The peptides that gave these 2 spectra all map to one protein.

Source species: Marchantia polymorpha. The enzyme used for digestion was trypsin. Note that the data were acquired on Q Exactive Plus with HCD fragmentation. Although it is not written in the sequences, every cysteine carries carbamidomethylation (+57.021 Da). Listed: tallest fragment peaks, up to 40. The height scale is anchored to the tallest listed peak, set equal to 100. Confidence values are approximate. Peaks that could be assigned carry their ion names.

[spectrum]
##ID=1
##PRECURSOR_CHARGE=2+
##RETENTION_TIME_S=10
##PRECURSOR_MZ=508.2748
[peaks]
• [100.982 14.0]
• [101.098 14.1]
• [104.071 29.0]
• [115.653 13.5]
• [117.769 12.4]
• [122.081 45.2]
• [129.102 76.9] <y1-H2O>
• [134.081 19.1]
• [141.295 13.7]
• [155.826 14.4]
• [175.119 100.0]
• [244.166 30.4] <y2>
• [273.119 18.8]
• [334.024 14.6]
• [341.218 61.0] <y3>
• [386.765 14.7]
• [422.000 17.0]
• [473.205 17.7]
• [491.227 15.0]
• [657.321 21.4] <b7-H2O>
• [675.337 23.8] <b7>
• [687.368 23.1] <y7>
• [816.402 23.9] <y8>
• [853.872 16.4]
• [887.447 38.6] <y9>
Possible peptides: {"KAEATSSPPK": 0.99}

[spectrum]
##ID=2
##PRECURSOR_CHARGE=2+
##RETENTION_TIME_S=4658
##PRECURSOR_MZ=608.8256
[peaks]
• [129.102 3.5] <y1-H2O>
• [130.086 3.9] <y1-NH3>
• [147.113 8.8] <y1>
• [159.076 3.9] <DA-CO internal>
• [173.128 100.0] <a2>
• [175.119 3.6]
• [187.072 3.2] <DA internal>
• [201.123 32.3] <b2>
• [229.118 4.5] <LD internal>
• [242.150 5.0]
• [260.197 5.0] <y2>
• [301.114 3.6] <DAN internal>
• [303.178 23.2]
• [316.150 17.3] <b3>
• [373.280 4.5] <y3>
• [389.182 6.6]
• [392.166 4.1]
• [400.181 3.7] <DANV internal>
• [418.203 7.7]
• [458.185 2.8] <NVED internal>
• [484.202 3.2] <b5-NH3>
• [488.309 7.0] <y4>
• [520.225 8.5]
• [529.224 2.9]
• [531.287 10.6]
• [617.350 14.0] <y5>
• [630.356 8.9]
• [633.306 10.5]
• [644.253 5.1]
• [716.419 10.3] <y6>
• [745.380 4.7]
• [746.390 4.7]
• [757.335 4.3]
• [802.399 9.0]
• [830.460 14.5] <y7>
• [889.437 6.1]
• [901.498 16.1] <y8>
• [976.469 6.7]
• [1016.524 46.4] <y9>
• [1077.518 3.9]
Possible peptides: {"SLDANVEDIIK": 0.99}

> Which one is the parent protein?
PWWP domain-containing protein (AXG93_3309s1480, A0A176W5S8).

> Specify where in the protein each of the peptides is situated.
KAEATSSPPK (275-284), SLDANVEDIIK (884-894).

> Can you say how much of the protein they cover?
Of 918 residues, they cover 21 (2%).